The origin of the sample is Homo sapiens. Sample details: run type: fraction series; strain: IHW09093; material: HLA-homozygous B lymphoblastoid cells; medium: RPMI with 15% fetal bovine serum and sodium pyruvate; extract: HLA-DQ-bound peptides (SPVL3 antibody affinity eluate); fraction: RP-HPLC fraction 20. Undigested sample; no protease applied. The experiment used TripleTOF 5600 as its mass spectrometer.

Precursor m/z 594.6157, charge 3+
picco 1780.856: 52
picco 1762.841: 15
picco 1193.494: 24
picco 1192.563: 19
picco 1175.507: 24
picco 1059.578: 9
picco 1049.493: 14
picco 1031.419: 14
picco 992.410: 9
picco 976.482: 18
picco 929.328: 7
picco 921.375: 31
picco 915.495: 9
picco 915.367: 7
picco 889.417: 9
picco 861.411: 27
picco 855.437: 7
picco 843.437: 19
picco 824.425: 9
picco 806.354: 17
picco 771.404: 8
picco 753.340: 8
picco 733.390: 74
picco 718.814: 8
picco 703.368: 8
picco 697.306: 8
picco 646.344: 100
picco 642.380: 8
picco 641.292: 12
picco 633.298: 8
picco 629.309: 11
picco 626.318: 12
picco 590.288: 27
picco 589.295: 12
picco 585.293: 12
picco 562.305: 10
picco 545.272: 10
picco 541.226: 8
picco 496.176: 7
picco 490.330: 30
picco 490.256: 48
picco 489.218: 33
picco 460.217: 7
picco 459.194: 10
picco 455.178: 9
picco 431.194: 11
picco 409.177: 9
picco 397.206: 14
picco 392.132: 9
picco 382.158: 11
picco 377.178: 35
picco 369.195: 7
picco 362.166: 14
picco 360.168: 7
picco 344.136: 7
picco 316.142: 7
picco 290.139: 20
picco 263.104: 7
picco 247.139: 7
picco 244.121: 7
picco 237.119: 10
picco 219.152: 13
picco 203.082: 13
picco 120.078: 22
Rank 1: VFDEVDTDQSGVLSDR
Confidence in the match: 0.99
PTMs: none; Calculated monoisotopic mass: 1780.8115 Da; Mass error: +7.7 ppm; Share of listed intensity explained: 55%; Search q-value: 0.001; Species: Homo sapiens; Precursor neutral mass: 1780.825 Da
Annotated peaks: y6 at 646.344; y7 at 733.390; y4 at 490.256; y3 at 377.178; b8 at 921.375; b5 at 590.288; y8 at 861.411; b11 at 1193.494; b11-H2O at 1175.507; immonium F at 120.078; y2 at 290.139; y11 at 1192.563; y8-H2O at 843.437; y9 at 976.482; b7 at 806.354; b3 at 362.166; b9-H2O at 1031.419; a2 at 219.152; y6-NH3 at 629.309; y4-NH3++ at 237.119; internal FD at 263.104; b2 at 247.139